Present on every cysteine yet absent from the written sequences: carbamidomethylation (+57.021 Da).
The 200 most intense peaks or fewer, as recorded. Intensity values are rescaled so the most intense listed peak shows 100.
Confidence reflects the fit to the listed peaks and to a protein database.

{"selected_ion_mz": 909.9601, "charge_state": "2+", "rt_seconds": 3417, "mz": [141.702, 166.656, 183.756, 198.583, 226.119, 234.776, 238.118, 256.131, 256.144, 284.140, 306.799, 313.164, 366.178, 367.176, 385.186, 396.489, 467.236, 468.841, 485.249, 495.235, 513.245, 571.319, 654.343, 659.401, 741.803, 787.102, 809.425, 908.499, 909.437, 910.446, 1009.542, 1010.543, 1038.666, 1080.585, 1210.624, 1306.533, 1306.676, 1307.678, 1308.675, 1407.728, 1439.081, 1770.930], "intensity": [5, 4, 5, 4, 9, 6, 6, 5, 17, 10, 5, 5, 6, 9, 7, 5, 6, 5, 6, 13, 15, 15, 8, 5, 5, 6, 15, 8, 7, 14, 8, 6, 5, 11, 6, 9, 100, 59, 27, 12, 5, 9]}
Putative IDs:
* AGPWTPEATVTHPEAVR (0.90)
Mods: none
Monoisotopic mass: 1817.9060 Da
Error: -0.2 ppm
Intensity explained: 69%
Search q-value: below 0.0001
Neutral mass: 1817.906 Da
Assignments:
- y(5), 571.32
- y(7), 809.43
- y(9), 1009.54
- y(10), 1080.59
- y(12), 1306.68
- y(13), 1407.73
- b(3), 226.12
- b(5), 513.25
- b(5)-H2O, 495.24
- a(5), 485.25
- int. PW-CO, 256.14
- int. PW, 284.14
- int. PWT-H2O, 367.18
- int. PWT, 385.19
- y(9) 13C, 1010.54
- y(12) 13C, 1307.68
- y(12) 13C2, 1308.68

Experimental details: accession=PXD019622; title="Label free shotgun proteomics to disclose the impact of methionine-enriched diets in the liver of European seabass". Organism of origin: Dicentrarchus labrax. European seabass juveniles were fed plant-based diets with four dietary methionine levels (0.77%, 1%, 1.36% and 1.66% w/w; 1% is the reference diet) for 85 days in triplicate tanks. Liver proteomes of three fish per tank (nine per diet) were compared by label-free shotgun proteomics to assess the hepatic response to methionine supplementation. Digestion protease: trypsin. The mass spectrometer was Q Exactive.